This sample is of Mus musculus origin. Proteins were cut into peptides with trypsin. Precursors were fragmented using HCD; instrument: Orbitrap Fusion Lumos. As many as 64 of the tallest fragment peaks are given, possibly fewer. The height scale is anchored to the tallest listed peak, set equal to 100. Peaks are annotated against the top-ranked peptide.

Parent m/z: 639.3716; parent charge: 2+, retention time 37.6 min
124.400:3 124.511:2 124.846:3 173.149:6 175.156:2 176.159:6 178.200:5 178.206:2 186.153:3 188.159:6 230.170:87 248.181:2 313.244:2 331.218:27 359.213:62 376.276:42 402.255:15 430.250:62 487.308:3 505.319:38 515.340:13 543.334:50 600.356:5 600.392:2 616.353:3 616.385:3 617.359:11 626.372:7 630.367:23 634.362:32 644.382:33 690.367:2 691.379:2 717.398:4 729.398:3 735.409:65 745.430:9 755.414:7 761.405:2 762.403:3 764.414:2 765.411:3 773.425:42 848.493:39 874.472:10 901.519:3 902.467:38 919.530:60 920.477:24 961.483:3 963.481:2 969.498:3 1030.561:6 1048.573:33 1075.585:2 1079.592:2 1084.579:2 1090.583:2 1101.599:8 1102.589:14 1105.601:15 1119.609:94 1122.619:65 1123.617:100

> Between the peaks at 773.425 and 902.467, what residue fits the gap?
The spacing comes out at 129.042. That corresponds to glutamate (E), residue mass 129.043.

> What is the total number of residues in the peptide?
A total of 7 residues.

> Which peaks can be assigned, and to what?
intact tag 230.170; y4 735.409; b1 359.213; b2 430.250; y6 919.530; b3 543.334; y1 376.276; b5 773.425; y5 848.493; y2 505.319; b6 902.467; b4 644.382; y3 634.362; a1 331.218; parent-H2O²⁺ 630.367; a2 402.255; a3 515.340; a6 874.472; a5 745.430; b5-H2O 755.414; b4-H2O 626.372; y4-H2O 717.398; y3-H2O 616.353; a4 616.385; y6-H2O 901.519; y2-H2O 487.308

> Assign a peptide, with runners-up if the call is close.
[+229.1629]-EALTEEK[+229.1629]
Est. probability: 99%

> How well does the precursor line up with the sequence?
Error in ppm: +0.5 (calculated m/z 639.3713).

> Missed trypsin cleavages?
Zero.